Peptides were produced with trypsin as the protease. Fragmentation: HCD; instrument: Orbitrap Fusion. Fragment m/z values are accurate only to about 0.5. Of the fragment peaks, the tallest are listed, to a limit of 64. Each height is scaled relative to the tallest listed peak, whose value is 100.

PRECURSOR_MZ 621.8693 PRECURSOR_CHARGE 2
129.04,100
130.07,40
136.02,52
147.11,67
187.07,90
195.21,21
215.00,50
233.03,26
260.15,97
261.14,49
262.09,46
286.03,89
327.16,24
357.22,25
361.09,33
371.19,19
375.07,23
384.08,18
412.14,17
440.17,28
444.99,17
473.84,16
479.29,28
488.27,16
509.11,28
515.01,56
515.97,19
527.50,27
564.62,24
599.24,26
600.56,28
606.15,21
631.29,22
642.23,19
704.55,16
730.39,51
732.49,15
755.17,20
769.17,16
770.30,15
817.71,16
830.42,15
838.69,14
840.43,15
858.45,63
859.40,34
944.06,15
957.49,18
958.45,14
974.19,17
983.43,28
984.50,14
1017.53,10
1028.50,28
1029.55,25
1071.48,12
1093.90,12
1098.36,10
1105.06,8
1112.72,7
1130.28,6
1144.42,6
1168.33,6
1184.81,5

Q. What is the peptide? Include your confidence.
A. DVAVKELLDLK
ID confidence: very strong, 99%

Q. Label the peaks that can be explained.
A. {"y1-H2O": 129.04, "y1": 147.11, "a2": 187.07, "b2": 215.00, "y2": 260.15, "b3": 286.03, "y3": 375.07, "y8^2": 479.29, "y4": 488.27, "y9^2": 515.01, "b6": 642.23, "y6": 730.39, "y7-H2O or a8": 840.43, "y7": 858.45, "y7 iso1": 859.40, "y8": 957.49, "b9": 983.43, "b9 iso1": 984.50, "y9": 1028.50}

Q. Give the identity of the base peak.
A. mz=129.04; ion=y1-H2O; description=the last residue (K), charge 1+ after loss of water

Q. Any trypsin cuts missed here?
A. The sequence shows 1: after K5.